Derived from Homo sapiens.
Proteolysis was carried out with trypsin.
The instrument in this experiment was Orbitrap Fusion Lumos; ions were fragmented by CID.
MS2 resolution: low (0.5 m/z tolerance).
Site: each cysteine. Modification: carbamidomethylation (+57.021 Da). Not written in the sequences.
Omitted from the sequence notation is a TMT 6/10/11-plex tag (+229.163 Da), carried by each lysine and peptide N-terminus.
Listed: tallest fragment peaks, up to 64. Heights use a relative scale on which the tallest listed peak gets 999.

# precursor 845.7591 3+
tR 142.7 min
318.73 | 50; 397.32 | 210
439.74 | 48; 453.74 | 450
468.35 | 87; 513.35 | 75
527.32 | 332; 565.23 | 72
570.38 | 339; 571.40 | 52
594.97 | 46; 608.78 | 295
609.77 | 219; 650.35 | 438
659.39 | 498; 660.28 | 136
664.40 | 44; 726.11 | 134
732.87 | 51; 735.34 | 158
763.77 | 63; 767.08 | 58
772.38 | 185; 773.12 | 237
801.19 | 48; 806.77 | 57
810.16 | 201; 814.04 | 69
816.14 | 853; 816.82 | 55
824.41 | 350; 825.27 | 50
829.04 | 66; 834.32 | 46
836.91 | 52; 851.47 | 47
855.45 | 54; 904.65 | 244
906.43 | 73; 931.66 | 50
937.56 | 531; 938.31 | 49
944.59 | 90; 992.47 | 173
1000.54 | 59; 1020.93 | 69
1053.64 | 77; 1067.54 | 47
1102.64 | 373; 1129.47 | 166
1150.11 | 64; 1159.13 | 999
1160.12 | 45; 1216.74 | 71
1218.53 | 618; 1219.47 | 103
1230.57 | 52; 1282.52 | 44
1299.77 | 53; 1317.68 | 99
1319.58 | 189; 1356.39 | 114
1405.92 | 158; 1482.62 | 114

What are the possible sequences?
#1 THPVEIFYTPEPERDYLEA 0.99

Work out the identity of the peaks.
b17 2+ at 1159.13 | y10 at 1218.53 | b9 2+ at 659.39 | b6 2+ at 453.74 | b9-H2O 2+ at 650.35 | b16 2+ at 1102.64 | b7 2+ at 527.32 | b8 2+ at 608.78 | b5 2+ at 397.32 | y11 at 1319.58 | b11 2+ at 772.38 | y8 at 992.47 | b16 3+ at 735.34 | y12 at 1482.62 | y10 M+1 at 1219.47 | b9 at 1317.68 | b2 at 468.35 | b7 at 1053.64 | b6 at 906.43 | b3 at 565.23 | b8 at 1216.74 | b15 2+ at 1020.93 | b17-H2O 2+ at 1150.11 | y12-H2O 2+ at 732.87 | b4 at 664.40

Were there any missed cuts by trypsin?
Yes, 1; the enzyme did not cut after R14.